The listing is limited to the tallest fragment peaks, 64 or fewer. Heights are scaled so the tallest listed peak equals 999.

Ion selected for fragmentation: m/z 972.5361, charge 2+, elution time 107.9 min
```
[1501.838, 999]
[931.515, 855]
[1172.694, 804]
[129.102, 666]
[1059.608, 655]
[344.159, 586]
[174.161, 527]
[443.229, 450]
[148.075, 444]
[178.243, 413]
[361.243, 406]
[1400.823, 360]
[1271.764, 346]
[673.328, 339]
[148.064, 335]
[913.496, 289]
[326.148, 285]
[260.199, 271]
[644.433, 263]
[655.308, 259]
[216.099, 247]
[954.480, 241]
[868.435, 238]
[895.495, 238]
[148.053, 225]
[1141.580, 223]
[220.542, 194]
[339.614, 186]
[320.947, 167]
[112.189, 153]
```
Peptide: NTQVTEVIKGDDGLLTIK - almost certain
Formula: C84H146N22O30 | Precursor error: +0.1 ppm | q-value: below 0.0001 | Protein: Glutathione reductase, mitochondrial (gsr-1, Q93379) | Residues: 245-262 | Protein's organism: Caenorhabditis elegans | Order not shown by the fragments: N1-T2, G10-D12, G13-L15, I17-K18
Annotated peaks:
```
[1501.838, 999] y14
[931.515, 855] y9
[1172.694, 804] y11
[129.102, 666] y1-H2O
[1059.608, 655] y10
[344.159, 586] b3
[174.161, 527] unassigned
[443.229, 450] b4
[148.075, 444] unassigned
[178.243, 413] unassigned
[361.243, 406] y3
[1400.823, 360] y13
[1271.764, 346] y12
[673.328, 339] b6
[148.064, 335] unassigned
[913.496, 289] y9-H2O
[326.148, 285] b3-H2O
[260.199, 271] y2
[644.433, 263] y6
[655.308, 259] b6-H2O
[216.099, 247] b2
[954.480, 241] unassigned
[868.435, 238] b8-NH3
[895.495, 238] unassigned
[148.053, 225] unassigned
[1141.580, 223] unassigned
[220.542, 194] unassigned
[339.614, 186] unassigned
[320.947, 167] unassigned
[112.189, 153] unassigned
```

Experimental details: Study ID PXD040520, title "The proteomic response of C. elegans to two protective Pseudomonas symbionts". The sample analysed here came from Caenorhabditis elegans. Experimental condition: material: whole body; genotype: wild type; treatment: Escherichia coli OP50 (control); time: 12 h post L4 (young adult); medium: peptone-free medium plates. Proteolytic enzyme: trypsin. The fragmentation method was HCD, and the measurements were made on Orbitrap Fusion Lumos.